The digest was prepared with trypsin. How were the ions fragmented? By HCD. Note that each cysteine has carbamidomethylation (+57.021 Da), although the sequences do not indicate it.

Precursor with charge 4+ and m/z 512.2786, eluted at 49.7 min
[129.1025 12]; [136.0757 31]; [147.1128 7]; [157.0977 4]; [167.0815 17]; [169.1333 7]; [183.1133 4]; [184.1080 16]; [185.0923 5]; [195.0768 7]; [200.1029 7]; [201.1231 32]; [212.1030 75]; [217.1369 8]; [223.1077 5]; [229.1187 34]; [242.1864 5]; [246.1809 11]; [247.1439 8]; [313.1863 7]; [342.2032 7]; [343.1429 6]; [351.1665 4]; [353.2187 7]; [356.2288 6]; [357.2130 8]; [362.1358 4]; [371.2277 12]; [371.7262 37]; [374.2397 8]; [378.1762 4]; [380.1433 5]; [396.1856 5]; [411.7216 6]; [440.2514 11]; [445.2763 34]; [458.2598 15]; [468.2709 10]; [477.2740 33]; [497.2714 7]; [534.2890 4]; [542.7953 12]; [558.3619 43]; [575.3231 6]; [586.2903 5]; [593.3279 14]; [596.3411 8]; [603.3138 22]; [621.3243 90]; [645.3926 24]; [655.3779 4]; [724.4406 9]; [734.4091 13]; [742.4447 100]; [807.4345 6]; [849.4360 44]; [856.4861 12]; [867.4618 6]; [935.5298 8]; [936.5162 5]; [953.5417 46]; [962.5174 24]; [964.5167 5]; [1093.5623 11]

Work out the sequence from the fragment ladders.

The precursor at m/z 512.2786, charge 4+, has a neutral mass of 2045.085 Da.

Start at 19.018 (water plus a proton) and follow the y series from the C-terminus:
y1 147.1128: +128.0950 = K
y2 246.1809: +99.0681 = V
y3 374.2397: +128.0588 = Q
y4 445.2763: +71.0366 = A
y5 558.3619: +113.0856 = L/I
y6 645.3926: +87.0307 = S
y7 742.4447: +97.0521 = P
y8 856.4861: +114.0414 = N
y9 953.5417: +97.0556 = P
Remainder from the last y ion to MH+: 1092.55 = a gap, not read here

Reading from the N-terminal end, the b series starts at a proton (1.007):
b2 242.1864: +241.1791 = a gap that could be K + L/I
b3 371.2277: +129.0413 = E
b4 458.2598: +87.0321 = S
b5 621.3243: +163.0645 = Y
b6 734.4091: +113.0848 = L/I
b7 849.4360: +115.0269 = D
b8 962.5174: +113.0814 = L/I
b9 1093.5623: +131.0449 = M

From these steps alone: {241.1791}ESYLDLMPNPSLAQVK. I and L are not distinguished.

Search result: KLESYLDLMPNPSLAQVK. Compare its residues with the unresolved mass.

241.1791 = KL (calculated 241.179)
Peptide mass: 2045.087 Da (calculated).

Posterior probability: 0.99
Matched peaks: 742.4447 is y(7), 621.3243 is b(5), 212.1030 is PN internal, 953.5417 is y(9), 849.4360 is b(7), 558.3619 is y(5), 371.7262 is y(7)²⁺, 445.2763 is y(4), 229.1187 is LD internal, 477.2740 is y(9)²⁺, 201.1231 is SL internal, 136.0757 is imm Y, 962.5174 is b(8), 645.3926 is y(6), 603.3138 is b(5)-H2O, 167.0815 is PS-H2O internal, 184.1080 is PN-CO internal, 458.2598 is b(4), 593.3279 is a(5), 734.4091 is b(6), 856.4861 is y(8), 129.1025 is y(1)-H2O, 371.2277 is b(3), 542.7953 is y(10)²⁺, 440.2514 is b(4)-H2O, 246.1809 is y(2), 1093.5623 is b(9), 468.2709 is y(9)-H2O²⁺, 724.4406 is y(7)-H2O, 935.5298 is y(9)-H2O, 596.3411 is PSLAQV internal, 374.2397 is y(3), 357.2130 is y(3)-NH3, 313.1863 is LAQ internal, 342.2032 is LDL internal, 497.2714 is PSLAQ internal, 200.1029 is AQ internal, 353.2187 is b(3)-H2O, 147.1128 is y(1), 343.1429 is MPN internal, 356.2288 is y(3)-H2O, 396.1856 is PNPS internal, 936.5162 is y(9)-NH3, 380.1433 is ESY internal, 185.0923 is PS internal, 242.1864 is b(2), 362.1358 is ESY-H2O internal, 157.0977 is PS-CO internal, 183.1133 is SL-H2O internal